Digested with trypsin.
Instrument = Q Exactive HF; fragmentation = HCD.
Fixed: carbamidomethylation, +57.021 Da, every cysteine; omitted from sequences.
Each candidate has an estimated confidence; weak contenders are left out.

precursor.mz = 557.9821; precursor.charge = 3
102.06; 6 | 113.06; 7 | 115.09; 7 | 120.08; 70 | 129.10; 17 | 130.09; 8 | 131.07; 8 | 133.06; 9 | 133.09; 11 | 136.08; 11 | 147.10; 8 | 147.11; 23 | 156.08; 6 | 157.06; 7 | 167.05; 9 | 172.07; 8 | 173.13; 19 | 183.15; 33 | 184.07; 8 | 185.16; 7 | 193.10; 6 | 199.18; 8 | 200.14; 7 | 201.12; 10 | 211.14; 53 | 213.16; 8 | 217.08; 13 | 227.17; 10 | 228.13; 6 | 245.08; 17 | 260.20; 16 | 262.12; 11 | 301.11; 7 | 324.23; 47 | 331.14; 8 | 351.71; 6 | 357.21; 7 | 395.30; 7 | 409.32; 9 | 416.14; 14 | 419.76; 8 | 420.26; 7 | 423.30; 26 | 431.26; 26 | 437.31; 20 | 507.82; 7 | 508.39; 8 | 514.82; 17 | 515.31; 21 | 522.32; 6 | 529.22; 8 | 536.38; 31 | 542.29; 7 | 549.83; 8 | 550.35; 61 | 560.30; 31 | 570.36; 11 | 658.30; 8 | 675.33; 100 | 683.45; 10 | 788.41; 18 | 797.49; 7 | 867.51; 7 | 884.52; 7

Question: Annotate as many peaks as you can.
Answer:
| m/z | ion |
|---|---|
| 675.33 | y6 |
| 120.08 | imm. F |
| 211.14 | b2 |
| 324.23 | b3 |
| 183.15 | a2 |
| 560.30 | y5 |
| 536.38 | b5 |
| 431.26 | y4 |
| 423.30 | internal PIIV |
| 147.11 | y1 |
| 437.31 | b4 |
| 173.13 | internal SL-28 |
| 788.41 | y7 |
| 245.08 | internal DE |
| 129.10 | y1-18 |
| 260.20 | y2 |
| 416.14 | internal DEGN |
| 217.08 | internal DE-28 |
| 262.12 | internal FN |
| 570.36 | internal PIIVF |
| 201.12 | internal SL |
| 227.17 | internal II |
| 683.45 | b6 |
| 409.32 | a4 |
| 508.39 | a5 |
| 199.18 | internal II-28 |
| 172.07 | internal GN |
| 130.09 | y1-17 |
| 213.16 | internal IV |
| 658.30 | y6-17 |
| 357.21 | y3-17 |
| 884.52 | b8 |
| 542.29 | y5-18 |
| 185.16 | internal IV-28 |
| 797.49 | b7 |
| 301.11 | internal EGN |
| 200.14 | internal NL-28 |
| 228.13 | internal NL |
| 102.06 | imm. E |

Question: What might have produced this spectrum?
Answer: LPIIVFNSLDEGNLK
Estimated confidence: very high, 99%

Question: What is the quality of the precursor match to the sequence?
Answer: A theoretical m/z of 557.9821 puts the error at +0.1 ppm.